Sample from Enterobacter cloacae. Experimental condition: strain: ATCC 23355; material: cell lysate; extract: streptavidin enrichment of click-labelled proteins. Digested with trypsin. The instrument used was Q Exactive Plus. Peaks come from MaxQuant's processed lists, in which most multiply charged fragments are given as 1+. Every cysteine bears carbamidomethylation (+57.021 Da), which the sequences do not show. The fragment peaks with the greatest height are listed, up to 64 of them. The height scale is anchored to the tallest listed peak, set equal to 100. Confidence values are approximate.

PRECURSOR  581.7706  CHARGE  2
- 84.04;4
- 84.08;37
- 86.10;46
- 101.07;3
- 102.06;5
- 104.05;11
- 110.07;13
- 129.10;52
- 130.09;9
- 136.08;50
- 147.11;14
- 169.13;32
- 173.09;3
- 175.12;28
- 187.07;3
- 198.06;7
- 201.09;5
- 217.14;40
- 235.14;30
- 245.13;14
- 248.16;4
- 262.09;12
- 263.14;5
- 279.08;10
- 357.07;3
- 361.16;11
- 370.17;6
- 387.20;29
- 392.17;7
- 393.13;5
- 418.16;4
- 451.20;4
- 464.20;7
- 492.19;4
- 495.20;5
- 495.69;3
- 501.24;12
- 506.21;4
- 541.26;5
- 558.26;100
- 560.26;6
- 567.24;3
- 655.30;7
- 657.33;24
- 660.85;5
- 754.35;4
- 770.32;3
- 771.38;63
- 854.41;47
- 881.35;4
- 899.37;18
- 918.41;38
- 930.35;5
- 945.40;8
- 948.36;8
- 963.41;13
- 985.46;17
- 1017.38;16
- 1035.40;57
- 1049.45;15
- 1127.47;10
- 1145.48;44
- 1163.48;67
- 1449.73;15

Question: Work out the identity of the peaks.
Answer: imm. L/I 86.10 | imm. M 104.05 | y1 175.12 | a2 217.14 | b2 245.13 | M(ox)NV internal 361.16 | y3-17 370.17 | y3 387.20 | b3 392.17 | MM(ox)N internal 393.13 | y8-17^2+ 451.20 | MM(ox)NV internal 492.19 | y4 501.24 | b4 506.21 | y5 558.26 | y6 657.33 | y7-17 754.35 | y7 771.38 | y8-64 854.41 | y8 918.41 | y9-64 985.46 | y9 1049.45

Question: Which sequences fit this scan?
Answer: IMM(ox)NVGNPDR (99%)